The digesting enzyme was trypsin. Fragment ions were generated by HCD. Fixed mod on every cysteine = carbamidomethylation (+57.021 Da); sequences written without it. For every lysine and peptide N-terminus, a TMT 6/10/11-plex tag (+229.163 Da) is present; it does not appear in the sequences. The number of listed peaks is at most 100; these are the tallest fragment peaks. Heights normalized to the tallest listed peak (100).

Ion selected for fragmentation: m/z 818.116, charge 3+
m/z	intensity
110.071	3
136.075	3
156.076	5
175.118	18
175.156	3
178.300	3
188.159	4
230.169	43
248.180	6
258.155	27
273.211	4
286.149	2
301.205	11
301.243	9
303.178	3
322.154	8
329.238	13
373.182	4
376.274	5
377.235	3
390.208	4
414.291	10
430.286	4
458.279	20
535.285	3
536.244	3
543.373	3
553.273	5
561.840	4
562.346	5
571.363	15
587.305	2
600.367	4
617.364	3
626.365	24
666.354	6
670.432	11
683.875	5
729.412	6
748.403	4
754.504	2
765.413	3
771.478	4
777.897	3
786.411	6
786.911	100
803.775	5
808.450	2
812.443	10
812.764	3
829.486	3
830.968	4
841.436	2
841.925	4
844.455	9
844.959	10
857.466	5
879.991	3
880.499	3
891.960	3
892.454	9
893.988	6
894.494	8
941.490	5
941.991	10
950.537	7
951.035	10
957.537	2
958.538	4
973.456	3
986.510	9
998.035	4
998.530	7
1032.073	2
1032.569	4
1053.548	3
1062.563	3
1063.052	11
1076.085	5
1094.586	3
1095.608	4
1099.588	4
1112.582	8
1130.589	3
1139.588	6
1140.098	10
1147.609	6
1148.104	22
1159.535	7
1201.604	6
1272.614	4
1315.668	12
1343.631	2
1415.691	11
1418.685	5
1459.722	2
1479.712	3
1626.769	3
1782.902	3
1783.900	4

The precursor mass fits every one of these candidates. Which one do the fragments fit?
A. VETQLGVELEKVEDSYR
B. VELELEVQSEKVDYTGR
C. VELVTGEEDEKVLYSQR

VELVTGEEDEKVLYSQR, candidate C.

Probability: 99%
Fragment annotation: 136.075 Imm-Y; 175.118 y1; 230.169 tag ion; 286.149 y2-NH3; 301.243 a1; 303.178 y2; 329.238 b1; 373.182 y3-NH3; 390.208 y3; 430.286 a2; 458.279 b2; 536.244 y4-NH3; 543.373 a3; 553.273 y4; 561.840 y7²⁺; 562.346 y7²⁺ iso1; 571.363 b3; 617.364 y8-H2O²⁺; 626.365 y8²⁺; 666.354 y5; 670.432 b4; 683.875 y9²⁺; 748.403 y10²⁺; 765.413 y6; 771.478 b5; 812.443 precursor-NH3³⁺; 841.436 y12²⁺; 844.455 b11²⁺; 844.959 b11²⁺ iso1; 891.960 y13²⁺; 893.988 b12²⁺; 894.494 b12²⁺ iso1; 941.490 y14²⁺; 941.991 y14²⁺ iso1; 950.537 b13²⁺; 951.035 b13²⁺ iso1; 957.537 b7; 998.035 y15²⁺; 998.530 y15²⁺ iso1; 1032.073 b14²⁺; 1032.569 b14²⁺ iso1; 1053.548 y16-H2O²⁺; 1062.563 y16²⁺; 1130.589 b16-H2O²⁺; 1201.604 b9; 1782.902 y13; 1783.900 y13 iso1